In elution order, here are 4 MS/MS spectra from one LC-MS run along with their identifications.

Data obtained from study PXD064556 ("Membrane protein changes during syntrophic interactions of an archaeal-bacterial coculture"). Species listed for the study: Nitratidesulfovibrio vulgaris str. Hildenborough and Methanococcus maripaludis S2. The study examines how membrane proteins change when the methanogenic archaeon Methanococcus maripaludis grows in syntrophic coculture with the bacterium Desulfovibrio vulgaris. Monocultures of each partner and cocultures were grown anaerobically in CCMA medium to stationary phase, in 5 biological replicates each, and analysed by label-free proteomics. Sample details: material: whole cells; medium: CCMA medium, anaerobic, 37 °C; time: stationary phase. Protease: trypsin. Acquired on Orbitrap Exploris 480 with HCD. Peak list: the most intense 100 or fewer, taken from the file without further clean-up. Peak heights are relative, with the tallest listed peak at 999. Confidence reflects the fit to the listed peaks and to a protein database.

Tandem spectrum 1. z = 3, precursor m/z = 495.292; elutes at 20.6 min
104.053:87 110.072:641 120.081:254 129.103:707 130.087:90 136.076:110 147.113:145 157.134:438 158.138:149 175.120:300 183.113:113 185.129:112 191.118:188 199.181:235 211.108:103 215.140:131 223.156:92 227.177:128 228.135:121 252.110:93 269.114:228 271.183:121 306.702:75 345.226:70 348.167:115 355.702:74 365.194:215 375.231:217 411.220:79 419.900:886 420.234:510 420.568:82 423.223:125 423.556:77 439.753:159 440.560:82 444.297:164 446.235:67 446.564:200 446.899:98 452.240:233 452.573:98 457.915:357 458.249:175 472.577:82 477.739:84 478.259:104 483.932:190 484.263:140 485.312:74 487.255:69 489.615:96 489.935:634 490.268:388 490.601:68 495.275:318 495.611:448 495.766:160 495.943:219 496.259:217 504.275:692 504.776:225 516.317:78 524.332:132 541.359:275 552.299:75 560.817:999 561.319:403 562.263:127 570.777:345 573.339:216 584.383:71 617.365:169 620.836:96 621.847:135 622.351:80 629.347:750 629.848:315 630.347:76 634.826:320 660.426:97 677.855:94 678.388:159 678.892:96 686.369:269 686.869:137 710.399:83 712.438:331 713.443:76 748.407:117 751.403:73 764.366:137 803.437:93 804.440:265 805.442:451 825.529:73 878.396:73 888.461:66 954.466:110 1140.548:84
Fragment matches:
ion	m/z
imm. H	110.07
imm. F	120.08
y1-H2O	129.10
y1-NH3	130.09
y1	147.11
prec-NH3+++	489.62
y11++	621.85
y11++ isotope	622.35
y12++	678.39
y12++ isotope	678.89
y6	751.40
y7	888.46
Best candidate: KLAIGIHDFDKVK (highly likely)
Probably co-isolated: AFKWDEHEVVAR (3+), giving y1 175.12, y3 345.23, y4 444.30, y5 573.34, y6 710.40, y8 954.47, y9 1140.55

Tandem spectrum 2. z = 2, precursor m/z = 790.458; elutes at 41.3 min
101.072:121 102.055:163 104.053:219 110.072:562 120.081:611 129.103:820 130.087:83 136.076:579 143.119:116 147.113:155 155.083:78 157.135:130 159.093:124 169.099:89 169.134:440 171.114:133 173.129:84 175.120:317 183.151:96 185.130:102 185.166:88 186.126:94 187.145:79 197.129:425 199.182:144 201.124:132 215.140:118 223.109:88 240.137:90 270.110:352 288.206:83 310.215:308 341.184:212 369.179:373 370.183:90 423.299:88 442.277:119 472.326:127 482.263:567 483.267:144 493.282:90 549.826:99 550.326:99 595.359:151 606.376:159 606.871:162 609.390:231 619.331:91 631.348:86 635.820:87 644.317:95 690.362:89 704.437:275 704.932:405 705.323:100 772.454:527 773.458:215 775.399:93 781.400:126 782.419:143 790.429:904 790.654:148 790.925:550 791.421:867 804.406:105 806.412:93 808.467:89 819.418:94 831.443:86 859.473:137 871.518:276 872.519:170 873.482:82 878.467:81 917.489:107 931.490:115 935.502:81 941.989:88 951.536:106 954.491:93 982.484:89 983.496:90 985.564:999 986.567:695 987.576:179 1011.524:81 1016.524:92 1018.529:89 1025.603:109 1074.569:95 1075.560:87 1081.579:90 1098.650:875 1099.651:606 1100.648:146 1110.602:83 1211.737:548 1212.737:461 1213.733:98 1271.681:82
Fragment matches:
ion	m/z
imm. H	110.07
imm. Y	136.08
AL-CO internal	157.14
PV-CO internal	169.13
y1	175.12
AL internal	185.13
PV internal	197.13
b3	270.11
y2	288.21
PVL internal	310.22
a4	341.18
b4	369.18
b4 isotope	370.18
PVLI internal	423.30
y4	472.33
b5	482.26
b5 isotope	483.27
y8++	493.28
y9++	549.83
y9++ isotope	550.33
b6	595.36
y10++	606.38
y5	609.39
y12++	704.44
y12++ isotope	704.93
y6	772.45
y6 isotope	773.46
b8	808.47
y7	871.52
y7 isotope	872.52
b9-NH3	954.49
y8	985.56
y8 isotope	986.57
y8 2nd isotope	987.58
y9	1098.65
y9 isotope	1099.65
y9 2nd isotope	1100.65
y10	1211.74
y10 isotope	1212.74
y10 2nd isotope	1213.73
Best candidate: GDPVLINVYHALLR (almost certain)

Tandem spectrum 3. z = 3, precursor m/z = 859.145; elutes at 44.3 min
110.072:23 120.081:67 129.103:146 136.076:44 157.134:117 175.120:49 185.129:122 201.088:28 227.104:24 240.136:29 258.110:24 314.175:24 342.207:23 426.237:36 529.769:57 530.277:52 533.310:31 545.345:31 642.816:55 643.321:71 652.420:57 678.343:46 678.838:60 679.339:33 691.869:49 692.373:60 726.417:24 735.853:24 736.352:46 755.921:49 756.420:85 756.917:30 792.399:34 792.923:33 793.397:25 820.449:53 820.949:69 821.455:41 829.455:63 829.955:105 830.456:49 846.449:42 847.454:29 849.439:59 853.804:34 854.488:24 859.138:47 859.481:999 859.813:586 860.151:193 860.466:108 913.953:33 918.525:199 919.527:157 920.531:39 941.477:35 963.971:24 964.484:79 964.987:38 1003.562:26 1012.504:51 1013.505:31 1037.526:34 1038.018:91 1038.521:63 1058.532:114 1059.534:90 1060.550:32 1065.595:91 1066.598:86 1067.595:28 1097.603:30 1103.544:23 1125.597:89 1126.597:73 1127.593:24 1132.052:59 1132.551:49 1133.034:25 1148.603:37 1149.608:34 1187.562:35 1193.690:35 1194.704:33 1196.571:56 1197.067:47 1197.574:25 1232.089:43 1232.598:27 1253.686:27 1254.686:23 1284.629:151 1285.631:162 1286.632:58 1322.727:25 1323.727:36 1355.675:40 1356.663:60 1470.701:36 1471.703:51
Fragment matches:
ion	m/z
imm. F	120.08
imm. Y	136.08
y1	175.12
b2	201.09
VIE internal	342.21
KEKF internal	533.31
b12++	691.87
b12++ isotope	692.37
b13++	755.92
b13++ isotope	756.42
b13++ 2nd isotope	756.92
b14-H2O++	820.45
b14-NH3++	820.95
b14-NH3++ isotope	821.46
b14++	829.46
b14++ isotope	829.96
b14++ 2nd isotope	830.46
y7	918.53
y7 isotope	919.53
y7 2nd isotope	920.53
b8	941.48
b9	1012.50
b9 isotope	1013.51
y8	1065.60
y8 isotope	1066.60
y8 2nd isotope	1067.60
a10	1097.60
b10	1125.60
b10 isotope	1126.60
b10 2nd isotope	1127.59
y9	1193.69
y9 isotope	1194.70
b11	1253.69
b11 isotope	1254.69
y10	1322.73
y10 isotope	1323.73
Best candidate: AEENRVIEAIKEKFPLLYWAR (almost certain)
Probably co-isolated: LAEGMFTELLDAPEPDWDKIER (3+), giving b2 185.13, b3 314.18, y4 545.35, y6 846.45, y8 1058.53, y10 1284.63, y11 1355.68, y12 1470.70

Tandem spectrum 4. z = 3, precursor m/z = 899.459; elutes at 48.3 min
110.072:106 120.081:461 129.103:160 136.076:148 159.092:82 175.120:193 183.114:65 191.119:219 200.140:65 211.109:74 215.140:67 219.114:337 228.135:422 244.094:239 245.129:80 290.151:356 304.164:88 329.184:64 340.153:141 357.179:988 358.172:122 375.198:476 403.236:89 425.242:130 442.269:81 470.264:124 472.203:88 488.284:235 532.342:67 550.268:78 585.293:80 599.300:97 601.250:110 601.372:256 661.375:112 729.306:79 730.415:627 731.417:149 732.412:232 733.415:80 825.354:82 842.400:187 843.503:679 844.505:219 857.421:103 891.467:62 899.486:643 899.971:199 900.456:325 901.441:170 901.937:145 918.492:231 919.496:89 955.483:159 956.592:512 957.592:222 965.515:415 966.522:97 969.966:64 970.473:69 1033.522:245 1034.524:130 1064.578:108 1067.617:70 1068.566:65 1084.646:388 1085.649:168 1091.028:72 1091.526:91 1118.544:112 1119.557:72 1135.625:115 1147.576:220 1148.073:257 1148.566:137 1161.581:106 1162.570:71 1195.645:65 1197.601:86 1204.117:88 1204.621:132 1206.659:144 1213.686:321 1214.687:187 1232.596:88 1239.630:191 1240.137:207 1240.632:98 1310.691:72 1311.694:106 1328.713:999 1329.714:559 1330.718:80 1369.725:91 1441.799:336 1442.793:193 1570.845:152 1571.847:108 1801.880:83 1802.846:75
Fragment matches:
ion	m/z
imm. H	110.07
imm. F	120.08
imm. W	159.09
y1	175.12
a2	191.12
b2	219.11
b3	290.15
b4	403.24
y5	661.38
y6	732.41
y6 isotope	733.42
y17++	901.44
y17++ isotope	901.94
y7	918.49
y7 isotope	919.50
y18++	969.97
y18++ isotope	970.47
y8	1033.52
y8 isotope	1034.52
y20++	1091.03
y20++ isotope	1091.53
y21++	1147.58
y21++ isotope	1148.07
y21++ 2nd isotope	1148.57
y9	1161.58
y22++	1204.12
y22++ isotope	1204.62
y23++	1239.63
y23++ isotope	1240.14
y23++ 2nd isotope	1240.63
y17	1801.88
Best candidate: FAALLEIHPGAGGTEAQDWAEMLLR (almost certain)